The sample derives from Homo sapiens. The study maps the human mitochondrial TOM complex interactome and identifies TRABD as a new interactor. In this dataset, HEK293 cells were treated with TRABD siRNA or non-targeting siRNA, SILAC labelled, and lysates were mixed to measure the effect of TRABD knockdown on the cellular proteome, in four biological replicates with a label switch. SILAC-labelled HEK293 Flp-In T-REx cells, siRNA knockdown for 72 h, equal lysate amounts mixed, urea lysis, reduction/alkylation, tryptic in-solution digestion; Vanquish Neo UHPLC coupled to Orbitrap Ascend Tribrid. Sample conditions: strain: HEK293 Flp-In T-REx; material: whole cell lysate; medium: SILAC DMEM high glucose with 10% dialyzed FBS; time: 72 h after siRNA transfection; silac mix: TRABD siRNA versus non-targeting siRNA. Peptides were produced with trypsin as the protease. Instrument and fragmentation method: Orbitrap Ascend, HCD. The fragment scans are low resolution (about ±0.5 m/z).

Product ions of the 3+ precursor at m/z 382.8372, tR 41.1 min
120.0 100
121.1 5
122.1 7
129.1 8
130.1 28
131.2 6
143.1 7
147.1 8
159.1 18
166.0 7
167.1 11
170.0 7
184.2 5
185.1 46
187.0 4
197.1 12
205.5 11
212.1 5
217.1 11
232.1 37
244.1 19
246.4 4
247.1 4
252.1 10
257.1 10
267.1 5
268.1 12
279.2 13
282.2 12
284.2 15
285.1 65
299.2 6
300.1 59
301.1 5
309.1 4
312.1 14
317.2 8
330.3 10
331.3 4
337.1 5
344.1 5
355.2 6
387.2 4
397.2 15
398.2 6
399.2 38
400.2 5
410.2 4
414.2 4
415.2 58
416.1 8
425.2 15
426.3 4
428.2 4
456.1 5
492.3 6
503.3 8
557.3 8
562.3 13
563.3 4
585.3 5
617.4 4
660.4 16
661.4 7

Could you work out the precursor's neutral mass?
Applying (m/z − 1.00728) × 3 yields 1145.490 Da.

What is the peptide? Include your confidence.
FHNWFDDR(+10.01) [very strong, 99%]

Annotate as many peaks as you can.
y1 185.1, y2 300.1, y3 415.2, y4 562.3, b2 285.1, b3 399.2, b4 585.3, y1-H2O 167.1, y3-H2O 397.2, b2-H2O 267.1, b4-H2O^2 284.2, a2 257.1, immonium F 120.0, immonium W 159.1, b3 M+1 400.2, y3 M+1 416.1, y4 M+1 563.3

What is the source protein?
Dolichyl-diphosphooligosaccharide--protein glycosyltransferase subunit STT3A (STT3A, P46977), residues 68 to 75.

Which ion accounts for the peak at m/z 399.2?
m/z 399.2 is due to b3, that is, the first 3 residues (FHN), charge 1+.

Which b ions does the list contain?
b2, b3 and b4.

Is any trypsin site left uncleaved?
Zero.